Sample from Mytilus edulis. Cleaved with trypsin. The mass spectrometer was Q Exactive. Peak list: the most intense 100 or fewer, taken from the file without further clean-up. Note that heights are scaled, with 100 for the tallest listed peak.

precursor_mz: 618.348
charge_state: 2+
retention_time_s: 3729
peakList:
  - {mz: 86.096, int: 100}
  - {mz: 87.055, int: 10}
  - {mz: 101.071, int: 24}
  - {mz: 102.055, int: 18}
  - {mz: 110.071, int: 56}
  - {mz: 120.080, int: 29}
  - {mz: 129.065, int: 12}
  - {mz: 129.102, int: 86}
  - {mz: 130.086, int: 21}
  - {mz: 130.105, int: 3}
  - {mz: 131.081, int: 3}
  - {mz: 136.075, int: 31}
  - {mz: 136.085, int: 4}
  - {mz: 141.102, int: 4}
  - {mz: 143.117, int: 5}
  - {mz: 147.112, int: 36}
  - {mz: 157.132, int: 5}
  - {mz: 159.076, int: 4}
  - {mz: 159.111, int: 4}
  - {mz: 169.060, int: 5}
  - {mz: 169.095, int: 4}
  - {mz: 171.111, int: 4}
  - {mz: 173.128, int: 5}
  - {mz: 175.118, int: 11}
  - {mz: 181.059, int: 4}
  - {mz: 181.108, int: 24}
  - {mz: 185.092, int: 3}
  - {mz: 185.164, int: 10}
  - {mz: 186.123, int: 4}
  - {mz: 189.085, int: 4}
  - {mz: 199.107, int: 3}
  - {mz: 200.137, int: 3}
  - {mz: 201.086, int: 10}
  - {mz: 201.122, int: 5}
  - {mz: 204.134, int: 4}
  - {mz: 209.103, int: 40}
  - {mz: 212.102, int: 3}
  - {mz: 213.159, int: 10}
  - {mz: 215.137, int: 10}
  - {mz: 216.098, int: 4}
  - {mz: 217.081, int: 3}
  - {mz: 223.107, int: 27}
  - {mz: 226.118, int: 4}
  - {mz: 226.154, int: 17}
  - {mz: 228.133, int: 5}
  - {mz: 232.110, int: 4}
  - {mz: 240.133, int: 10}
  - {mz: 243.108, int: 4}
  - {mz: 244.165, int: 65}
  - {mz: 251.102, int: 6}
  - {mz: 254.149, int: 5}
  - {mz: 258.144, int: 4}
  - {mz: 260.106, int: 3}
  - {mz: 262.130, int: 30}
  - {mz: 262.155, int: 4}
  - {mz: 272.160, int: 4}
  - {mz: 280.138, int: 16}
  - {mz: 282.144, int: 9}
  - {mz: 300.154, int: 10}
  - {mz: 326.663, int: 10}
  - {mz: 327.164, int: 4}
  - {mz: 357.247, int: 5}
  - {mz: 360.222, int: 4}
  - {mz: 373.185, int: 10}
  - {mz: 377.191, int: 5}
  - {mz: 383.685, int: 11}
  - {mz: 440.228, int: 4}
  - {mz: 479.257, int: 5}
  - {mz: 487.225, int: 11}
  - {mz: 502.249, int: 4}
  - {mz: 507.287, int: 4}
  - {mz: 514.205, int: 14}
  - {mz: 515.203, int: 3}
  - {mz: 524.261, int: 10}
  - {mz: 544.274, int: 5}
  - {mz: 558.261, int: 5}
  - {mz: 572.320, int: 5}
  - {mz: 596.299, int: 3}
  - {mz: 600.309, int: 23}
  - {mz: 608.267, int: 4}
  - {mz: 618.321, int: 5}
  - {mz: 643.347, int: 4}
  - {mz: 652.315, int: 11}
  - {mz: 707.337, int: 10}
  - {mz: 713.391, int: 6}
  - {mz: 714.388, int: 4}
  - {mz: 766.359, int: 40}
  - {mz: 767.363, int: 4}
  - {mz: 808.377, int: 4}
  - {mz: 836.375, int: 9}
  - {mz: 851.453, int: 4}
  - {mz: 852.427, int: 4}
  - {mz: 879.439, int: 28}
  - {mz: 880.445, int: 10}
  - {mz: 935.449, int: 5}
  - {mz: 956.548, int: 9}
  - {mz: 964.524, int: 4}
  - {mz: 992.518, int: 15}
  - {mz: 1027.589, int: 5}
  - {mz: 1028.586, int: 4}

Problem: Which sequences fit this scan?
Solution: HAAPFQNIIPK
Certainty: 0.99
Competing matches: none

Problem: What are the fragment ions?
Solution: {"86.096": "L/I immonium", "87.055": "N immonium", "101.071": "Q immonium", "110.071": "H immonium", "120.080": "F immonium", "129.102": "y1-H2O", "130.086": "y1-NH3", "130.105": "y1-H2O M+1", "141.102": "internal AP-CO", "147.112": "y1", "169.095": "internal AP", "181.108": "a2", "200.137": "internal NI-CO", "209.103": "b2", "226.154": "y2-H2O", "228.133": "internal NI", "240.133": "internal AAP", "243.108": "internal QN", "244.165": "y2", "262.130": "b3-H2O", "280.138": "b3", "326.663": "b6 2+", "327.164": "b6 2+ M+1", "357.247": "y3", "373.185": "internal PFQ", "377.191": "b4", "383.685": "b7 2+", "440.228": "b8 2+", "487.225": "internal PFQN", "524.261": "b5", "600.309": "internal PFQNI", "652.315": "b6", "713.391": "internal PFQNII", "714.388": "internal PFQNII M+1", "766.359": "b7", "767.363": "b7 M+1", "851.453": "a8", "879.439": "b8", "880.445": "b8 M+1", "956.548": "y8", "992.518": "b9", "1027.589": "y9", "1028.586": "y9 M+1"}

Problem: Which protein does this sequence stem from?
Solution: CYFIP (MEDL_13095, A0A8S3QUP6), residues 1358 to 1368.

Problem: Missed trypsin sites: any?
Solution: Missed cleavages: none.